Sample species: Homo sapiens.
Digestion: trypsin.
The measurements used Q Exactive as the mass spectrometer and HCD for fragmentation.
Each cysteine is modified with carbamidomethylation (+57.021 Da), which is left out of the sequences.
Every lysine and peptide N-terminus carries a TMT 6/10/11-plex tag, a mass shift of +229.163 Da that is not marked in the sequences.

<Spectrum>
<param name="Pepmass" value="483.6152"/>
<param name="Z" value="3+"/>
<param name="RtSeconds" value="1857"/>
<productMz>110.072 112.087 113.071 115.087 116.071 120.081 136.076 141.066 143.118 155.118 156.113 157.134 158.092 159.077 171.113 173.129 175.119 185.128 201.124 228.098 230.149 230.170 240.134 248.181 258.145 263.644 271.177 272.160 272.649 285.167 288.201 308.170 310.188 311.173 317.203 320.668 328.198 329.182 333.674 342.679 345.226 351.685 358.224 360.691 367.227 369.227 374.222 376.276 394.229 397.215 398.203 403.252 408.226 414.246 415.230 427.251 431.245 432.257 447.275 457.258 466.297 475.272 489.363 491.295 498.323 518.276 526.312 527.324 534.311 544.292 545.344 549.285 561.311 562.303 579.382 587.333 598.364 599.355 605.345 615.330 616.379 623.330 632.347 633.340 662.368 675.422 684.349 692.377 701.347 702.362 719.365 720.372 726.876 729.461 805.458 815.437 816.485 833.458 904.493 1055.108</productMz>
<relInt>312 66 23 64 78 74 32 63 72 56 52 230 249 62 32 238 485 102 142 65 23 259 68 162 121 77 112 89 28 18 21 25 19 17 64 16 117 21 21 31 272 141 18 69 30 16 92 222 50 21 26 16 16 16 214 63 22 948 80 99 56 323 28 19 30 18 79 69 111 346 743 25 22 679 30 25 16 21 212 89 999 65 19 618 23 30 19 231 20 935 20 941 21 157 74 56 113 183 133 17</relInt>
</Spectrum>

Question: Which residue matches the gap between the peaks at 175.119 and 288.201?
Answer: The gap comes to 113.082. The residue that fits is leucine or isoleucine (L/I), residue mass 113.084.

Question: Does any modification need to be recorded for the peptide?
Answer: No, nothing to report.

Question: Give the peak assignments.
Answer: 112.087: immonium R-NH3; 141.066: int(GT-H2O); 143.118: int(GL-CO); 157.134: int(LA-CO); 158.092: y1-NH3+; 159.077: int(GT); 171.113: int(GL); 173.129: int(SL-CO); 175.119: y1+; 185.128: int(LA); 201.124: int(SL); 230.170: cleaved tag; 240.134: int(ISG-H2O); 258.145: int(ISG); 271.177: y2-NH3+; 272.160: int(ASL); 288.201: y2+; 317.203: b1+; 328.198: y3-NH3+; 329.182: int(AISG); 345.226: y3+; 374.222: b2+; 414.246: y4-H2O+; 415.230: y4-NH3+; 432.257: y4+; 447.275: a3+; 457.258: b3-H2O+; 475.272: b3+; 534.311: a4+; 544.292: b4-H2O+; 545.344: y5+; 562.303: b4+; 598.364: y6-H2O+; 599.355: y6-NH3+; 605.345: a5+; 615.330: b5-H2O+; 616.379: y6+; 633.340: b5+; 692.377: a6+; 702.362: b6-H2O+; 720.372: b6+; 729.461: y7+; 805.458: a7+; 833.458: b7+; 904.493: b8+

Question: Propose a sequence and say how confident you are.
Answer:
1) SGTSASLAISGLR	0.99

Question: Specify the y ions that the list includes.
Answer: y1, y2, y3, y4, y5, y6 and y7.